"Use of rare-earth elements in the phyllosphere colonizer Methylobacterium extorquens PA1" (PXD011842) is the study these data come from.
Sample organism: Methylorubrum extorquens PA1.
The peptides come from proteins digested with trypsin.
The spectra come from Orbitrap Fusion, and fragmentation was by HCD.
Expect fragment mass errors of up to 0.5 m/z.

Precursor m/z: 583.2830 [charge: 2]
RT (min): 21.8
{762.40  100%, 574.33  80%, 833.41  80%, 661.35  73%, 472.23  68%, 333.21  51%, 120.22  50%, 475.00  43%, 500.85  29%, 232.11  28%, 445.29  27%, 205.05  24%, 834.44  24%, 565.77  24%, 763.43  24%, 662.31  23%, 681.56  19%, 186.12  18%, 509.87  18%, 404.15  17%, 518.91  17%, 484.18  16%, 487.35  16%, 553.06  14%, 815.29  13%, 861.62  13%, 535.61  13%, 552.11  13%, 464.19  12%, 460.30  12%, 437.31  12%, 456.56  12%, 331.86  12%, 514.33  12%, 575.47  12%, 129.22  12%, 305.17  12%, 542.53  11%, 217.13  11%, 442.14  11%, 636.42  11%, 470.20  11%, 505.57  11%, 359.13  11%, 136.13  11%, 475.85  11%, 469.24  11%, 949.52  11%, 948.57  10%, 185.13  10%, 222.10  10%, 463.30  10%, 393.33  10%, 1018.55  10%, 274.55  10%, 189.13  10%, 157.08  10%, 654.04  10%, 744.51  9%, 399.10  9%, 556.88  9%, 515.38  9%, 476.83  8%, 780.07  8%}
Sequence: FGQATSENVGR
Probability: 0.99
Modifications: none
Molecular formula: C48H76N16O18
Calculated monoisotopic mass: 1164.5523 Da
Matched intensity: 45%
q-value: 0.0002
Neutral mass: 1164.551 Da
Matched peaks: 232.11 is y_2, 445.29 is y_4, 661.35 is y_6, 762.40 is y_7, 833.41 is y_8, 1018.55 is y_10, 509.87 is y_10 2+, 205.05 is b_2, 333.21 is b_3, 404.15 is b_4, 157.08 is y_1-H2O, 472.23 is y_9-H2O 2+, 305.17 is a_3, 662.31 is y_6 isotope, 763.43 is y_7 isotope, 834.44 is y_8 isotope